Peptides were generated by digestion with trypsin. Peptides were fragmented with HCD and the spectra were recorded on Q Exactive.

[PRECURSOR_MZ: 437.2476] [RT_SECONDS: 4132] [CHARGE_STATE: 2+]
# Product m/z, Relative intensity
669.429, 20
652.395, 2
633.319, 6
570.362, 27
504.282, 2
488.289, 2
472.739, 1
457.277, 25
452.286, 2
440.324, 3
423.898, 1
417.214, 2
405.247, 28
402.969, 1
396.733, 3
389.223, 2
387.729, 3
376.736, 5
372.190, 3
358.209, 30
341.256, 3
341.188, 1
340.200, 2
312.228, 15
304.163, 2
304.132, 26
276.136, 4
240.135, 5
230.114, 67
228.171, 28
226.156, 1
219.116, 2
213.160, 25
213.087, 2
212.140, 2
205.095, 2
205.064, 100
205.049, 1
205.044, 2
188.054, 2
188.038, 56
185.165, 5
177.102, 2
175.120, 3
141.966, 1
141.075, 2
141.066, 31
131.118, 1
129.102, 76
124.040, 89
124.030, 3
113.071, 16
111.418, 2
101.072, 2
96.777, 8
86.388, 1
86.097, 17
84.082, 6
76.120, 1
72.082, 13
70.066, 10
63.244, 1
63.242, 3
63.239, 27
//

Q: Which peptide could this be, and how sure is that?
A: GM[Oxidation]VLVKPN - 0.99

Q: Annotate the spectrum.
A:
- imm P, 70.066
- imm V, 72.082
- imm K-NH3, 84.082
- imm L/I, 86.097
- b2-CH4SO+, 141.066
- internal VL-CO, 185.165
- b2+, 205.064
- y2-NH3+, 213.087
- internal VL, 213.160
- internal KP, 226.156
- internal VK, 228.171
- y2+, 230.114
- b3-CH4SO+, 240.135
- a3+, 276.136
- b3+, 304.132
- internal VLV, 312.228
- y3-H2O+, 340.200
- internal LVK, 341.256
- y3+, 358.209
- a4+, 389.223
- precursor-CH4SO++, 405.247
- b4+, 417.214
- internal VLVK, 440.324
- b5-CH4SO+, 452.286
- y4+, 457.277
- y5+, 570.362
- y6+, 669.429